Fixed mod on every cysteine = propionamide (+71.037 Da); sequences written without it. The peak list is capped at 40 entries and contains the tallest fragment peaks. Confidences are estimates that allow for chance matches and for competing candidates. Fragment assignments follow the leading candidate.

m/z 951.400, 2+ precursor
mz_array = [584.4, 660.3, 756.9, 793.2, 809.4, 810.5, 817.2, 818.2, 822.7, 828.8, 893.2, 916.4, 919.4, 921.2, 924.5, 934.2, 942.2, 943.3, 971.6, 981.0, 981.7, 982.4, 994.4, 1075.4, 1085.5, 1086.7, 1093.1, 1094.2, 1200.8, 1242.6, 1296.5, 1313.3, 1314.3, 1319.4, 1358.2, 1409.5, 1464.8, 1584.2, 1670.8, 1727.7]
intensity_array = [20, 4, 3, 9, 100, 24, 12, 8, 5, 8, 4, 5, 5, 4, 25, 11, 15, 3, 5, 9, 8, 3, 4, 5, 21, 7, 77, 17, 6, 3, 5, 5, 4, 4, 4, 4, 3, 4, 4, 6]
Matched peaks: 809.4 y7+; 1093.1 b10+; 924.5 y8+; 810.5 y7+ 13C; 584.4 y4+; 1094.2 b10+ 13C; 942.2 parent-H2O++; 793.2 y14++; 1727.7 b16+; 1296.5 y12+; 1075.4 b10-H2O+; 660.3 b6-NH3+
Match: FVACNADEGDPGAFM[Oxidation]DR
How sure: 85%
PTMs: oxidation on M15
Elemental formula: C79H116N22O29S2
Matched intensity: 65%
Cleavages seen: 6 of 16
Protein: 4Fe-4S dicluster domain-containing protein (CPZ25_017170, A0A4P9CDH4)
Position in protein: 192-208
Residues whose order the peaks leave open: F1-A3, C4-N5, A6-G9, P11-A13, F14-D16

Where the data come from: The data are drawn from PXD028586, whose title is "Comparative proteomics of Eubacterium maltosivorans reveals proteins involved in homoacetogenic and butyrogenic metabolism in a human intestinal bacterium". The specimen is from Eubacterium maltosivorans. The sample: material: cells; time: late exponential phase. Peptides were generated by digestion with trypsin. These are CID spectra acquired on LTQ Orbitrap. Low-resolution MS/MS; allow 0.5 m/z on fragment masses.